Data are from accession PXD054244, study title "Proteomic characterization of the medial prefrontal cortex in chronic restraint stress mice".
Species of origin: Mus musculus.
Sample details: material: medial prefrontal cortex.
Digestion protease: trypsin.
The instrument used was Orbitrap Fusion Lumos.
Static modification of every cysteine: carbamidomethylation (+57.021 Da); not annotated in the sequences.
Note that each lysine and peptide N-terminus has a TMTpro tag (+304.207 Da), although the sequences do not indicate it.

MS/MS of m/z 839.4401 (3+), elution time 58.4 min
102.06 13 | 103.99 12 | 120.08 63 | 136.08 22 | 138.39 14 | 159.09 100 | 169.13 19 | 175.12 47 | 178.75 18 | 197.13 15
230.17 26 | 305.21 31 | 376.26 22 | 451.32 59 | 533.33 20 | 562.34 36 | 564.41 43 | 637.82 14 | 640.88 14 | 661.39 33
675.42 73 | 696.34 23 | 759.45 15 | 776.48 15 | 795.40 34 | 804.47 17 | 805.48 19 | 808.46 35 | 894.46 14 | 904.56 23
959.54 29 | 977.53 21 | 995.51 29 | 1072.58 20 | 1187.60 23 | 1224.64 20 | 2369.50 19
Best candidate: AWITNSWEASATVVFASTDR
ID confidence: very likely
Mods: only the fixed ones; Formula: C107[13C]7H171N27[15N]2O35; Calculated mass: 2515.2668 Da; Error: +12.6 ppm; Share of listed intensity explained: 51%; Cleavages seen: 11 of 19; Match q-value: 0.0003; Protein match: Short-chain specific acyl-CoA dehydrogenase, mitochondrial (Acads, Q07417); Protein positions: 184-203; Taxon: Mus musculus; Order not fixed by the main ion series: N5-S6, W7-E8, A9-A11, F15-D19
Matched peaks:
102.06  immonium E
120.08  immonium F
159.09  immonium W
175.12  y1
376.26  b1
562.34  b2
675.42  b3
696.34  y6
776.48  b4
795.40  y7
894.46  y8
959.54  b6-18
977.53  b6
995.51  y9
1224.64  y12